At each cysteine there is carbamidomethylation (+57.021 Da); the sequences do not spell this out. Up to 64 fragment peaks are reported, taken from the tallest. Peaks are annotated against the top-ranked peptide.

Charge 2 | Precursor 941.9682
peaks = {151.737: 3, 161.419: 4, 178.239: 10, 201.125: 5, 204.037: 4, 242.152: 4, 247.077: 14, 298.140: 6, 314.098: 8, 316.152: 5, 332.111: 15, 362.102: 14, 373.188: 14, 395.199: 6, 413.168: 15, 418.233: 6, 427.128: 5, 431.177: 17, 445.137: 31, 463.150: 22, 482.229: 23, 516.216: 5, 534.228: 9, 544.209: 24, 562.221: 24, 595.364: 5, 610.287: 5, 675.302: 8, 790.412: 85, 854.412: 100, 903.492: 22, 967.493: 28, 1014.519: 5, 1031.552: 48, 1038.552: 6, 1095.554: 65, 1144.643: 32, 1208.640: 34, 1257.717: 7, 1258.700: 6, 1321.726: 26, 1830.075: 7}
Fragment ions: 395.20 y3 +M[Oxidation]TK, 482.23 y4 +S, 610.29 y5 +Q, 854.41 y7 +PF, 967.49 y8 +L, 1095.55 y10 +GA, 1208.64 y11 +L, 1321.73 y12 +I, 247.08 b2 +MD, 362.10 b3 +D, 463.15 b4 +T, 562.22 b5 +V, 675.30 b6 +I, 418.23 y4-CH4SO, 790.41 y7-CH4SO, 903.49 y8-CH4SO, 1031.55 y10-CH4SO, 1144.64 y11-CH4SO, 1257.72 y12-CH4SO, 445.14 b4-H2O, 544.21 b5-H2O, 534.23 a5, 201.13 int(TV), 242.15 int(LGA), 298.14 int(DTV-H2O), 314.10 int(DDT-H2O), 316.15 int(DTV), 332.11 int(DDT), 373.19 int(PFQ), 431.18 int(DDTV)
Shortlist:
1. MDDTVILGALPFQSM[Oxidation]TK, probability 99%
PTMs: oxidation on M15
Elemental formula: C82H135N19O27S2
Intensity explained: 91%
Bonds covered: 11 of 16
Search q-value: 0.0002
Protein: Phosphatidylglycerophosphatase and protein-tyrosine phosphatase 1 (LOC113504790, A0A7E5WQW4)
Taxon: Trichoplusia ni
Neutral mass: 1881.922 Da

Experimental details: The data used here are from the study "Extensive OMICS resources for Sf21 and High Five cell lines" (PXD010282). Species in the dataset: Spodoptera frugiperda and Trichoplusia ni. Sample details: strain: High Five; material: cells; extract: tryptic peptides, high pH reversed-phase prefractionated; method: MaxQuant Andromeda peak list, HCD FTMS. Cleaved with trypsin. Fragments with a clear isotope pattern were recalculated as singly charged ions.